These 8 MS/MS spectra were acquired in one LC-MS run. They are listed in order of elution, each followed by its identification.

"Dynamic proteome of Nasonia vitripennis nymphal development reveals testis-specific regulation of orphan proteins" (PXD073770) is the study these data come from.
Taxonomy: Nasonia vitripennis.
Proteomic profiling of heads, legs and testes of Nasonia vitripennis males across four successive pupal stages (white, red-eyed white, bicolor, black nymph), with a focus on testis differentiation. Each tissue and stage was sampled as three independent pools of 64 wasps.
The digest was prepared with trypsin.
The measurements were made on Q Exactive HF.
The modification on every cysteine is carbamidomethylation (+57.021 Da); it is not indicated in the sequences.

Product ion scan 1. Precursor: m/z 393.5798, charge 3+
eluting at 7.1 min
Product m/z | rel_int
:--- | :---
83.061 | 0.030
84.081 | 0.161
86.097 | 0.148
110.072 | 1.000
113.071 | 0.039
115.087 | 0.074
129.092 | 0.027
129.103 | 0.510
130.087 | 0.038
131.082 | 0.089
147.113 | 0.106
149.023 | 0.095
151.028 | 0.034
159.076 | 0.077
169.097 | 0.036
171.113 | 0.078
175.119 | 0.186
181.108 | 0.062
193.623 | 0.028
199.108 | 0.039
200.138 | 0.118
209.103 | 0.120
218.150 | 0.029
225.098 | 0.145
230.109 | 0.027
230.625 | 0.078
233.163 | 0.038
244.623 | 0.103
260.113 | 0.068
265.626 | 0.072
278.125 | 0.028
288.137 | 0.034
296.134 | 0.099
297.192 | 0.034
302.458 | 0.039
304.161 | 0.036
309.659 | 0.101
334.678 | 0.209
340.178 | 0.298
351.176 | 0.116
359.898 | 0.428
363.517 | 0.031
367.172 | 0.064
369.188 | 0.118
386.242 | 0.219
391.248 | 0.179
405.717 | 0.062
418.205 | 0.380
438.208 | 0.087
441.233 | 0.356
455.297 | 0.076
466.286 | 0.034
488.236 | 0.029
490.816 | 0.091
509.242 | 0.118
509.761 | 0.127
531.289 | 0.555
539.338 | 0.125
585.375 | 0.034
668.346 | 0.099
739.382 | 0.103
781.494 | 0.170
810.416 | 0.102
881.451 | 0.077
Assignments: imm. K-NH3 = 84.08; y1-H2O = 129.10; y1-NH3 = 130.09; y1 = 147.11; a2 = 171.11; y4(2+) = 193.62; b2 = 199.11; y2-H2O = 200.14; y2 = 218.15; y11(3+) = 359.90; y4 = 386.24; y8(2+) = 391.25; y9(2+) = 455.30; y10(2+) = 490.82; y11(2+) = 539.34; y6 = 585.38; y8 = 781.49
Possible peptides: {"TPAKPVAKPAAK": "90%"}
Calculated mass: 1177.7183 Da
Precursor error: -0.6 ppm
Bond coverage: 8 of 11
Protein match: Uncharacterized protein (100117990, A0A7M7HCH8)
Taxon: Nasonia vitripennis
Apparently also in the isolation window: ASHAAAHLNER [z=3] - b2 = 159.08; y1 = 175.12; b3 = 296.13; y2 = 304.16; b4 = 367.17; y3 = 418.21; b5 = 438.21; y4 = 531.29; y5 = 668.35; y6 = 739.38; y7 = 810.42

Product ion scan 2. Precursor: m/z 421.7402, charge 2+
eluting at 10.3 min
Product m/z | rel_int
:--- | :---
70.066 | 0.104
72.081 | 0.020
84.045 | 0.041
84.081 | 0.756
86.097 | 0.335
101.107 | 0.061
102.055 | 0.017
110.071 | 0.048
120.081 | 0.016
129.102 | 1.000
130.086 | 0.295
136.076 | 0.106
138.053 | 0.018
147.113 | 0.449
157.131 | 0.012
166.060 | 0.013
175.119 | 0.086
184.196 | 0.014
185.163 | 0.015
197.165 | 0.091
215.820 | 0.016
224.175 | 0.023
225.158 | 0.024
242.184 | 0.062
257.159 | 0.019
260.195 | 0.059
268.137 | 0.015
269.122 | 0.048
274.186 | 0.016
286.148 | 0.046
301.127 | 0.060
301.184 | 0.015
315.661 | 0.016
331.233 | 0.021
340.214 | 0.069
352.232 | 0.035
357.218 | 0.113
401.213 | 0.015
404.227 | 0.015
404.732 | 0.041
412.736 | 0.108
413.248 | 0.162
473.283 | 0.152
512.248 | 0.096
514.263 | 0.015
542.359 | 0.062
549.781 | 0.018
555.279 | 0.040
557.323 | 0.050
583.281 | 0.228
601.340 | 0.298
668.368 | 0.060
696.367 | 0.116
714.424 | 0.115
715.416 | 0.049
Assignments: imm. P = 70.07; imm. E-H2O = 84.05; imm. K-NH3 = 84.08; imm. L/I = 86.10; imm. K = 101.11; a1 = 102.06; y1-H2O = 129.10; y1-NH3 = 130.09; y1 = 147.11; y2-H2O = 242.18; y2 = 260.20; b2-H2O = 268.14; b2-NH3 = 269.12; b2 = 286.15; y3 = 331.23; y6(2+) = 357.22; parent-H2O(2+) = 412.74; b4 = 512.25; y5 = 557.32; b5 = 583.28; a6 = 668.37; b6 = 696.37
Possible peptides: {"ERPEALK": "99%"}
Calculated mass: 841.4658 Da
Precursor error: +0.1 ppm
Bond coverage: 5 of 6

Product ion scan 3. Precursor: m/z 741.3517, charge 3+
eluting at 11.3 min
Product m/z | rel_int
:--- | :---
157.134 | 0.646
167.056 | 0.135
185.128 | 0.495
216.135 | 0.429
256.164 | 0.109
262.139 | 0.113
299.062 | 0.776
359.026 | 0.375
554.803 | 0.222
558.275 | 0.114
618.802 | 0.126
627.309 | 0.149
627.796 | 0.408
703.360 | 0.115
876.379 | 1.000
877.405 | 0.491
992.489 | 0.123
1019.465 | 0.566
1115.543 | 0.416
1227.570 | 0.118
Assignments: a2 = 157.13; b2 = 185.13; internal-SK = 216.14; b3 = 256.16; y2 = 262.14; y6 = 703.36; y16(2+) = 876.38; y19(2+) = 1019.47
Possible peptides: {"AIASKPETSEDTDSSNKAQDK": "90%"}
Calculated mass: 2221.0346 Da
Precursor error: -0.6 ppm
Bond coverage: 5 of 20
Protein match: Uncharacterized protein (100121915, A0A7M7G636)
Taxon: Nasonia vitripennis

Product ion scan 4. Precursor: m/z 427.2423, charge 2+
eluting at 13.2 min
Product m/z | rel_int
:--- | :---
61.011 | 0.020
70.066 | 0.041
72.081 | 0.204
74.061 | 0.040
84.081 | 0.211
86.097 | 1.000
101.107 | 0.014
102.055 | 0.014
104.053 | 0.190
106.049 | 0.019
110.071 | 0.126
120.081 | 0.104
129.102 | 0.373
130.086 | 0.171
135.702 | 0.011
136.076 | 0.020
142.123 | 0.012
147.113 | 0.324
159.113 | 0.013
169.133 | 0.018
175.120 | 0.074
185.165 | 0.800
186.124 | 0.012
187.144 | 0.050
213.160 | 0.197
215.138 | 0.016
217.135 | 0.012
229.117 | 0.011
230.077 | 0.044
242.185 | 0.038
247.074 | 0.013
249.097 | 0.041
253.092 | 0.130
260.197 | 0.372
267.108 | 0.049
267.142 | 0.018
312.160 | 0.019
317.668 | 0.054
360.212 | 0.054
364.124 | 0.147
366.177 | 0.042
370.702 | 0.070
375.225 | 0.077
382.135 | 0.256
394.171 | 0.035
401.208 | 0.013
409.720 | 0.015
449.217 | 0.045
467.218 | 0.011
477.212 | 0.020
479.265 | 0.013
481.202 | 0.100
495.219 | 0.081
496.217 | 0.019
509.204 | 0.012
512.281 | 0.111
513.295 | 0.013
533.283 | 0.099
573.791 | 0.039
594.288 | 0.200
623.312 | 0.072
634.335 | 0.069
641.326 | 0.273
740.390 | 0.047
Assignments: imm. V = 72.08; imm. K-NH3 = 84.08; imm. L/I = 86.10; imm. K = 101.11; imm. E = 102.06; imm. H = 110.07; y1-H2O = 129.10; y1-NH3 = 130.09; y1 = 147.11; a2 = 185.17; b2 = 213.16; internal-VE = 229.12; y2-H2O = 242.19; internal-EH-H2O = 249.10; internal-HD = 253.09; y2 = 260.20; internal-EH = 267.11; y5-H2O(2+) = 312.16; internal-EHD-H2O = 364.12; internal-VEH = 366.18; y6(2+) = 370.70; y3 = 375.23; internal-EHD = 382.14; b4 = 479.27; internal-VEHD = 481.20; internal-EHDI = 495.22; y4 = 512.28; b5 = 594.29; y5-H2O = 623.31; y5 = 641.33; y6 = 740.39
Possible peptides: {"LVEHDIK": "99%"}
Calculated mass: 852.4705 Da
Precursor error: -0.6 ppm
Bond coverage: 6 of 6
Protein match: ATP-citrate synthase (100119651, A0A7M7H182)
Taxon: Nasonia vitripennis

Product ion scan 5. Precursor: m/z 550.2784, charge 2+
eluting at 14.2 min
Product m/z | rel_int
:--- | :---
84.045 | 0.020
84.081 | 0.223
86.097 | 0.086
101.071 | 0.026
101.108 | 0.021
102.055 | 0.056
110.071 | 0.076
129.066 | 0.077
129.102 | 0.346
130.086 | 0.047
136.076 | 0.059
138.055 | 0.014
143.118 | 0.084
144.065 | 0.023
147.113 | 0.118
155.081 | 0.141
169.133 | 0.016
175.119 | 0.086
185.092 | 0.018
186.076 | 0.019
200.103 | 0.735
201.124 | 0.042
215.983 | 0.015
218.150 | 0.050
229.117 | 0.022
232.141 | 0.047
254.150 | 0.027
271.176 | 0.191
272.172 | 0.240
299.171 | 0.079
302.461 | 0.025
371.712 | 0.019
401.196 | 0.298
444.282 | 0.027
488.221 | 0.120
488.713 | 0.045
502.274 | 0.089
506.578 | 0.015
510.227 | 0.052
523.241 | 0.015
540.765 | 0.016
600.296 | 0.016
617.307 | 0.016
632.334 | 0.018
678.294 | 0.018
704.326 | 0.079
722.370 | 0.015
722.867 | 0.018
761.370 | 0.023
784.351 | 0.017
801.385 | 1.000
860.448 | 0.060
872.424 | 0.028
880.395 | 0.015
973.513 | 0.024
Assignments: imm. Q-NH3 = 84.05; a2 = 101.07; b2 = 129.07; y1 = 175.12; internal-PS = 185.09; b3 = 200.10; a4 = 271.18; b4 = 299.17; y7(2+) = 401.20; y4 = 502.27; y6 = 704.33; y7-NH3 = 784.35; y7 = 801.39
Possible peptides: {"GAAVPSDQQAR": "99%"}
Calculated mass: 1098.5418 Da
Precursor error: +0.4 ppm
Bond coverage: 6 of 10

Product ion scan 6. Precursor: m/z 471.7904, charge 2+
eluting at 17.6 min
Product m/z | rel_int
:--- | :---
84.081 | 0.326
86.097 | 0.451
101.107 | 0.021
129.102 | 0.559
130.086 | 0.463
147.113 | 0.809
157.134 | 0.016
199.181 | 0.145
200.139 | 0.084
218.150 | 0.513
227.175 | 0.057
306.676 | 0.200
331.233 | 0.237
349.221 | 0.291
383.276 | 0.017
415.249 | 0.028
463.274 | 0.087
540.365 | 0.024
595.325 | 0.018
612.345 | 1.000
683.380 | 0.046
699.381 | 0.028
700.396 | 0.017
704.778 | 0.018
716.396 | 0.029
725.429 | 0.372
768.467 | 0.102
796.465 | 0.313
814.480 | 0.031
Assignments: imm. K-NH3 = 84.08; imm. L/I = 86.10; imm. K = 101.11; y1-H2O = 129.10; y1-NH3 = 130.09; y1 = 147.11; a2 = 199.18; y2-H2O = 200.14; y2 = 218.15; b2 = 227.18; b5(2+) = 306.68; y3 = 331.23; b3 = 383.28; y7(2+) = 415.25; parent-NH3(2+) = 463.27; b5 = 612.35; y6-NH3 = 699.38; y6 = 716.40; b6 = 725.43; a7 = 768.47; b7 = 796.47
Possible peptides: {"LIRNDIAK": "99%"}
Calculated mass: 941.5658 Da
Precursor error: +0.5 ppm
Bond coverage: 6 of 7
Protein match: Apolipophorins (100120378, A0A7M7G5E8)
Taxon: Nasonia vitripennis

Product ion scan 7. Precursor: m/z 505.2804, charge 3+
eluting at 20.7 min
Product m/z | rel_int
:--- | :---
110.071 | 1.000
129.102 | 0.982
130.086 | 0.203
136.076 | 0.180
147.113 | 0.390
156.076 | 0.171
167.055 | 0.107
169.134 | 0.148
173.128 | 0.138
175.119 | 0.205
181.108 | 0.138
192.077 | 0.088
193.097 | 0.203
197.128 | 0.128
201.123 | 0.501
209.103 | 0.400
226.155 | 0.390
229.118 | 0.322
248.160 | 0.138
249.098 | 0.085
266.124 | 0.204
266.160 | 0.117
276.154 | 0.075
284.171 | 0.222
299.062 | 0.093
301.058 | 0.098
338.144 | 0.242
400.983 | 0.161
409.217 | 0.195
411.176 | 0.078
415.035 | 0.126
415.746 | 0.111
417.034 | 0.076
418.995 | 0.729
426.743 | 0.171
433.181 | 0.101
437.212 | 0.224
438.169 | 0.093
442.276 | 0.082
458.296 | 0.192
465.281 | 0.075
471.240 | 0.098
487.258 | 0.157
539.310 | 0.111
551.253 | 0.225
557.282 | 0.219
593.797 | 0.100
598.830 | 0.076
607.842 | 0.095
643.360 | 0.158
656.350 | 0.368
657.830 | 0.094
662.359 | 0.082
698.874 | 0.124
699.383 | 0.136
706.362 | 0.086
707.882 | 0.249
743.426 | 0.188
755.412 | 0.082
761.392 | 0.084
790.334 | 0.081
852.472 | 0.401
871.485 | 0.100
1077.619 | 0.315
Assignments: imm. H = 110.07; y1-H2O = 129.10; y1-NH3 = 130.09; y1 = 147.11; internal-PV-CO = 169.13; internal-AH-CO = 181.11; internal-PV = 197.13; a2 = 201.12; internal-AH = 209.10; internal-PK = 226.16; b2 = 229.12; y2-H2O = 266.16; y2 = 284.17; internal-EAH = 338.14; a4 = 409.22; internal-SWH = 411.18; y7(2+) = 426.74; b4 = 437.21; y9(2+) = 539.31; y4 = 557.28; y10(2+) = 607.84; y11(2+) = 643.36; y5 = 656.35; b6 = 662.36; y12-H2O(2+) = 698.87; internal-PVVSWH = 706.36; y12(2+) = 707.88; y6 = 755.41; y7 = 852.47; y9 = 1077.62
Possible peptides: {"VEAHPKPVVSWHK": "99%"}
Calculated mass: 1512.8201 Da
Precursor error: -0.5 ppm
Bond coverage: 10 of 12
Protein match: Ig-like domain-containing protein (100118902, A0A7M7G251)
Taxon: Nasonia vitripennis

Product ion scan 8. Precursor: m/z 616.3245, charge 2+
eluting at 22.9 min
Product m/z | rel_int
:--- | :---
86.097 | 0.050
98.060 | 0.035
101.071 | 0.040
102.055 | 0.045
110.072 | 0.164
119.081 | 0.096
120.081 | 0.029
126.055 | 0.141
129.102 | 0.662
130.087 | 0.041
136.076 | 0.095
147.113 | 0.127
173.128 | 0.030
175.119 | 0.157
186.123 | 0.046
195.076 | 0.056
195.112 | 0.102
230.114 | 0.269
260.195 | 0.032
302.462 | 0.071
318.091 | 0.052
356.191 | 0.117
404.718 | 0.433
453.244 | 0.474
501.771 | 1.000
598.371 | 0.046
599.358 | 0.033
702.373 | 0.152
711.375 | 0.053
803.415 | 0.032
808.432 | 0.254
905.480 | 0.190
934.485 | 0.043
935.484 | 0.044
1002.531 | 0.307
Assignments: imm. Q = 101.07; y1 = 175.12; internal-PP = 195.11; b2 = 230.11; y7(2+) = 356.19; y8(2+) = 404.72; y9(2+) = 453.24; y10(2+) = 501.77; y7 = 711.38; y8 = 808.43; y9 = 905.48; y10 = 1002.53
Possible peptides: {"TQPPPPPSAPSR": "90%"}
Calculated mass: 1230.6357 Da
Precursor error: -1.0 ppm
Bond coverage: 5 of 11